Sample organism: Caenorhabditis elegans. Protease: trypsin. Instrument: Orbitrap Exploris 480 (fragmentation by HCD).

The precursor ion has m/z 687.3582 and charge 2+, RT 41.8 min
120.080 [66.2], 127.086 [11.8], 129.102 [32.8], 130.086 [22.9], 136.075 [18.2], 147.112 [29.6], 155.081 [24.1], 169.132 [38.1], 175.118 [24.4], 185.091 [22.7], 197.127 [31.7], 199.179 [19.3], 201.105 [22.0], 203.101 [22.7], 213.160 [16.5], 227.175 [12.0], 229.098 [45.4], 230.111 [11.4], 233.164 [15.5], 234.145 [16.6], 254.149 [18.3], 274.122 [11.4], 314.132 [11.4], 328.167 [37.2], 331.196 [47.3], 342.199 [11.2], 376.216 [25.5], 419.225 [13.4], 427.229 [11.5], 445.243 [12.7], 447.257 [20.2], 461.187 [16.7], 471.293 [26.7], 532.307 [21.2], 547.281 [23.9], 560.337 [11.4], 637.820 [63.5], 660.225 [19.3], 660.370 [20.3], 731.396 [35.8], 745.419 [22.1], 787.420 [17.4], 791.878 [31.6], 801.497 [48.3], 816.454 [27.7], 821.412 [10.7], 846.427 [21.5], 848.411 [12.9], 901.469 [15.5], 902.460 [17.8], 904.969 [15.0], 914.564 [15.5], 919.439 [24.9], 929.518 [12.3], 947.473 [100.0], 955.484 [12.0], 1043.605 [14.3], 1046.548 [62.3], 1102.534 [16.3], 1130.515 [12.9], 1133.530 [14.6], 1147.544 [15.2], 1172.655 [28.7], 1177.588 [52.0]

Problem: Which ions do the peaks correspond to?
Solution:
- 169.132: a2
- 175.118: y1
- 197.127: b2
- 328.167: b3
- 547.281: y5
- 637.820: y12(2+)
- 660.370: y6
- 731.396: y7
- 846.427: y8
- 947.473: y9
- 1046.548: y10
- 1177.588: y11

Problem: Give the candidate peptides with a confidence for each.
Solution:
1. VPMVTDALATAER - 0.99